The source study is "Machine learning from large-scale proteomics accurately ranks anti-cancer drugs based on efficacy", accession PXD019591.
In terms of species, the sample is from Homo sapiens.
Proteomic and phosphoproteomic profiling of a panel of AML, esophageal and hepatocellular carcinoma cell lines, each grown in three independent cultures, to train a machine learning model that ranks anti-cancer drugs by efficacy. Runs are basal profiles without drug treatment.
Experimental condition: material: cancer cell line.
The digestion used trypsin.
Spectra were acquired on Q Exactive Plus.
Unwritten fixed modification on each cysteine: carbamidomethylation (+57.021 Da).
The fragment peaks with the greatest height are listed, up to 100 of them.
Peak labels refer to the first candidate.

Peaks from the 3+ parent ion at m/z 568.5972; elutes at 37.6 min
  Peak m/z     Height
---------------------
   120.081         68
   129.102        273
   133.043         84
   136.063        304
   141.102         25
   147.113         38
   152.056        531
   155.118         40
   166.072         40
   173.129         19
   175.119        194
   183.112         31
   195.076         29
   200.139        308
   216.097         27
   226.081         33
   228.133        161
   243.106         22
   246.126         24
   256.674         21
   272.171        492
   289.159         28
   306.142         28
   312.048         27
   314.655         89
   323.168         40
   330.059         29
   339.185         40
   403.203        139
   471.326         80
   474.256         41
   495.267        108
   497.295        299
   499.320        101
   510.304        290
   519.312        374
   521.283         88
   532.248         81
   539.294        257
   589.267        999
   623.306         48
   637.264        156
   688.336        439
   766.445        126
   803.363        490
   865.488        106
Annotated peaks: y1 +R 175.119, y2 +N 289.159, y3 +N 403.203, y4 +E 532.248, y5 +G 589.267, y6 +V 688.336, y7 +D 803.363, b2 +NL 228.133, a2 200.139, immonium C(cam) 133.043
Candidate: NLGTNQCLDVGENNR (confident, 99%)
Modified residues: only the fixed ones | Formula: C66H110N24O27S | Theoretical neutral mass: 1702.7693 Da | Backbone bonds with an ion: 8 of 14 | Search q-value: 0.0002 | Observed mass: 1702.770 Da | Residues whose order the peaks leave open: N1-L2, G3-L8